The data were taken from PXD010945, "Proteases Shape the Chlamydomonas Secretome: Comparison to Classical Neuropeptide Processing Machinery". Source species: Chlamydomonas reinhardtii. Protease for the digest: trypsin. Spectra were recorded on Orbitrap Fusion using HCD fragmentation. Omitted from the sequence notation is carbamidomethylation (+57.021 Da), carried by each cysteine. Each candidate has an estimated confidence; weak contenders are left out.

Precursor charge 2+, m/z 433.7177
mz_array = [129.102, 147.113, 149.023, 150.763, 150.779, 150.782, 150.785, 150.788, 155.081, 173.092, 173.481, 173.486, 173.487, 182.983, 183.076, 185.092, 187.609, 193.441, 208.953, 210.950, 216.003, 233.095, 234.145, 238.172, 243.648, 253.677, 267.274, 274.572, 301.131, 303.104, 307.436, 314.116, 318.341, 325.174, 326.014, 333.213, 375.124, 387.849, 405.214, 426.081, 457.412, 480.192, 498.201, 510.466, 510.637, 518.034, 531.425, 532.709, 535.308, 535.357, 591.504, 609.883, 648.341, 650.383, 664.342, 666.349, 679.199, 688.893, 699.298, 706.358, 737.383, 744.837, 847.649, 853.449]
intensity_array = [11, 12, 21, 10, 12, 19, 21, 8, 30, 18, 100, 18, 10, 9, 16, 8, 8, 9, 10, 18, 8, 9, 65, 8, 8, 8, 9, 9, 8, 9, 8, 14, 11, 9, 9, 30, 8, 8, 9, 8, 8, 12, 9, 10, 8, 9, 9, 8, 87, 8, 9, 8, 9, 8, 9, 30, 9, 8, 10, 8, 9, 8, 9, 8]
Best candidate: EAMTTVSK
How sure: confident, 99%
Molecular formula: C35H63N9O14S
Calculated mass: 865.4215 Da
Precursor mass error: -0.8 ppm
Matched intensity: 32%
Taxon: Chlamydomonas reinhardtii
Peak assignments: y(1)-H2O (129.10), y(1) (147.11), a(2) (173.09), b(2)-H2O (183.08), y(2) (234.15), b(3)-H2O (314.12), y(3) (333.21), y(5) (535.31), y(6)-H2O (648.34), y(6) (666.35), y(7) (737.38)